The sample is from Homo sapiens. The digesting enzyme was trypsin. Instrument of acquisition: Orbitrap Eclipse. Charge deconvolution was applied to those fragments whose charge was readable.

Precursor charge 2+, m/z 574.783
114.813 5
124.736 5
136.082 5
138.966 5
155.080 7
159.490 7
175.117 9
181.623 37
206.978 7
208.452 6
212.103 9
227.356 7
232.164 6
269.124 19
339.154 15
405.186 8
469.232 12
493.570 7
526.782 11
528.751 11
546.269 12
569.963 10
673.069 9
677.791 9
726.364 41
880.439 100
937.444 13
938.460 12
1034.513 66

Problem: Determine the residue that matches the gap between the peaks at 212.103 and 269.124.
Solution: The match is glycine (G): gap 57.021, residue mass 57.021.

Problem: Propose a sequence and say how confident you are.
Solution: GGPGPGPGPYHR
Confidence in the match: confident
Close rivals: none close

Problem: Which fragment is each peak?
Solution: y8 880.439 | y10 1034.513 | y6 726.364 | b4 269.124 | y9^2+ 469.232 | y11^2+ 546.269 | b3 212.103 | y1 175.117 | b6-H2O 405.186 | int GP 155.080

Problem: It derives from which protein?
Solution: Serine/threonine-protein phosphatase 1 regulatory subunit 10 (PPP1R10, Q96QC0), residues 694 to 705.

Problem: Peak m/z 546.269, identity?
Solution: m/z 546.269: y11^2+, the last 11 residues (GPGPGPGPYHR), charge 2+.

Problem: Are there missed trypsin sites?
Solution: The peptide contains none.